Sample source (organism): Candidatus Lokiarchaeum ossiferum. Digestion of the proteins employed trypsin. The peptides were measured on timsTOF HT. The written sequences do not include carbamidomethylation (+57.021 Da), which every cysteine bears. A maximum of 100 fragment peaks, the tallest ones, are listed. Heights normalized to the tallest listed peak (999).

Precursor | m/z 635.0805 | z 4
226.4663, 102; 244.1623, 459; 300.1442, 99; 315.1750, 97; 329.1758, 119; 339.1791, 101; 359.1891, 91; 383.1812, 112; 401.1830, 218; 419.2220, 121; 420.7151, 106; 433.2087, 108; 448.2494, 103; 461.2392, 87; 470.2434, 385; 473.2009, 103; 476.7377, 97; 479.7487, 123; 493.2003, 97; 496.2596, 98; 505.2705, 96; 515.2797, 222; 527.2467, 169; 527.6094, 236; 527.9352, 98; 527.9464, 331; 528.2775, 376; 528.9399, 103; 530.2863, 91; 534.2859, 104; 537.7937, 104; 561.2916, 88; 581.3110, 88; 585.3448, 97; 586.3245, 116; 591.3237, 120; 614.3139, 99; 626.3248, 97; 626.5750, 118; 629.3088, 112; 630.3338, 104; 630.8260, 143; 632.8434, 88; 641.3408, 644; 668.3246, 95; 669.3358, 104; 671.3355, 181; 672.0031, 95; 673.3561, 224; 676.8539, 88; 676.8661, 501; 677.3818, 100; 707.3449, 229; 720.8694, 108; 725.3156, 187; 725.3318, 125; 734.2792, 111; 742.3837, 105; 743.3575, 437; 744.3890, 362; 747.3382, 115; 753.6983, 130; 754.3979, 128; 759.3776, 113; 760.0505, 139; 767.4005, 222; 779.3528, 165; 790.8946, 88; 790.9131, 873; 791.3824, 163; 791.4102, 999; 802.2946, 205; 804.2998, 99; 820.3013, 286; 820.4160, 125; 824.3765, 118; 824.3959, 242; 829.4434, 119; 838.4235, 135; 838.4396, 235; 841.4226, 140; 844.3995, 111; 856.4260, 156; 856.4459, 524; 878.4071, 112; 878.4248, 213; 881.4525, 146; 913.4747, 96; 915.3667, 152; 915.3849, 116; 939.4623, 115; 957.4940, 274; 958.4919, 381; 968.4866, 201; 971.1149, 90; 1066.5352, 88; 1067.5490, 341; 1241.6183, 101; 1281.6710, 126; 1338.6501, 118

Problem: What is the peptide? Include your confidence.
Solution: {"EKADELGLTPMATIVSHASAGVDPK": "99%"}

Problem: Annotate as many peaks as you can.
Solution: 244.16 y2, 329.18 b3, 359.19 y3, 401.18 internal TPMA, 470.24 b9-H2O++, 515.28 y5, 527.61 y16+++, 527.95 y16+++ iso1, 528.28 y16+++ iso2, 534.29 y11++, 561.29 y17+++, 586.32 y6, 630.83 prec-NH3++++, 641.34 y13++, 668.32 b6-H2O, 673.36 y7, 676.87 y14++, 742.38 y15++, 743.36 b7, 744.39 y8, 790.91 y16++, 791.41 y16++ iso1, 820.42 b16-NH3++, 838.42 b8-H2O, 841.42 y17++, 856.45 b8, 881.45 y9, 939.46 b9-H2O, 957.49 b9, 968.49 y10, 1067.55 y11, 1281.67 y13

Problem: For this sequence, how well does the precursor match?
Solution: The calculated value is m/z 635.0784, and the resulting error is +3.4 ppm.

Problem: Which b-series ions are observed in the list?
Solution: b3, b7, b8 and b9.

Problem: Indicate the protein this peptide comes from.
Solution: 3-ketoacyl-CoA thiolase (NEF87_002392, A0ABY6HTA3), residues 263 to 287.